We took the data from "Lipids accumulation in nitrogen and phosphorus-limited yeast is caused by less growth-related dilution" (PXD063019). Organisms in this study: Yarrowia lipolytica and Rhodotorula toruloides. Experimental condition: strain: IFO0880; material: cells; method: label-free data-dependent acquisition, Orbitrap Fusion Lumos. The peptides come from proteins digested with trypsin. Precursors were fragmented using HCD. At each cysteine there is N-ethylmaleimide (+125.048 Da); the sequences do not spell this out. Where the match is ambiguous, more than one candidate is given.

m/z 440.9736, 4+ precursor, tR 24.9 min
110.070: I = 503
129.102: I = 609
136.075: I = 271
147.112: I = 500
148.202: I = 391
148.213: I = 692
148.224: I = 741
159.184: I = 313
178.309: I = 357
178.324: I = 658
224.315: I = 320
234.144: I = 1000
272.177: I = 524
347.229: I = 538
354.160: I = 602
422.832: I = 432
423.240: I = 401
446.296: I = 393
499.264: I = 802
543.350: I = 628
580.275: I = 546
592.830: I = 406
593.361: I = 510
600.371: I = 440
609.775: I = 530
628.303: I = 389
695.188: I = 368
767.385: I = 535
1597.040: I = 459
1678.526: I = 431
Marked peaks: 147.112: y1; 234.144: y2; 347.229: y3; 446.296: y4; 543.350: y5; 272.177: y5++; 600.371: y6; 354.160: b9+++; 609.775: b11++; 129.102: y1-H2O; 110.070: imm H
Top hit: PQHVMTHDNTGPVISK - 90%
Formula: C75H121N23O24S
Monoisotopic mass: 1759.8676 Da
Bond coverage: 7 of 15
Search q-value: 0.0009
Observed mass: 1759.865 Da